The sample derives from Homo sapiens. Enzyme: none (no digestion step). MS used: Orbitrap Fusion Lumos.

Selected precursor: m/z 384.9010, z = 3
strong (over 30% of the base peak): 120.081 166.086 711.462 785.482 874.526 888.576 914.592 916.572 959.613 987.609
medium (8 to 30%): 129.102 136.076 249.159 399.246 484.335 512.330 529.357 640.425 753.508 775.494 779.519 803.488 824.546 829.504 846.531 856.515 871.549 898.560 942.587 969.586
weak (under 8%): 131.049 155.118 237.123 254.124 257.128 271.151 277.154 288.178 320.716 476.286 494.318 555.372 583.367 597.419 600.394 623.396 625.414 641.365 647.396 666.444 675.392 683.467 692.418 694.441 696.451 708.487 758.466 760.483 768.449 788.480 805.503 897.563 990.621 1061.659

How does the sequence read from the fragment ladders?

The precursor, m/z 384.9010 with charge state 3+, has neutral mass 1151.681 Da.

Reading the y ions from the C-terminus, with water plus a proton (19.018) as the start:
y1 166.086: +147.068 = F
y2 237.123: +71.037 = A
y? 641.365: +404.242 = a gap of unknown composition
Mass difference, last y ion to MH+: 511.32 = a gap of unknown composition

The b ions, taken from the N-terminus, build up from a proton (1.007):
b2 271.151: +270.144 = a gap that may be N + R (this step gives no order)
b3 399.246: +128.095 = K
b4 512.330: +113.084 = L/I
b5 640.425: +128.095 = K
b6 803.488: +163.063 = Y
b7 916.572: +113.084 = L/I
b8 987.609: +71.037 = A
Whole peptide (MH+, less water) minus the last b ion: 147.07 = F

Combined: <270.144>KLKYLAF. These steps give only the mass of each gap. L = Leu or Ile.

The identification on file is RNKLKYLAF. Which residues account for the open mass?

RN accounts for the 270.144 gap (calc. 270.144).
Peptide mass: 1151.682 Da (calculated).

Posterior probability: 0.99
Marked peaks: 959.613 (a8), 120.081 (imm(F)), 987.609 (b8), 888.576 (a7), 166.086 (y1), 785.482 (b6-H2O), 916.572 (b7), 803.488 (b6), 136.076 (imm(Y)), 640.425 (b5), 775.494 (a6), 249.159 (int. YL-CO), 512.330 (b4), 484.335 (a4), 898.560 (b7-H2O), 399.246 (b3), 320.716 (b5(2+)), 237.123 (y2), 277.154 (int. YL), 476.286 (int. KYLA), 494.318 (b4-H2O), 641.365 (y5), 271.151 (b2), 623.396 (b5-NH3), 254.124 (b2-NH3)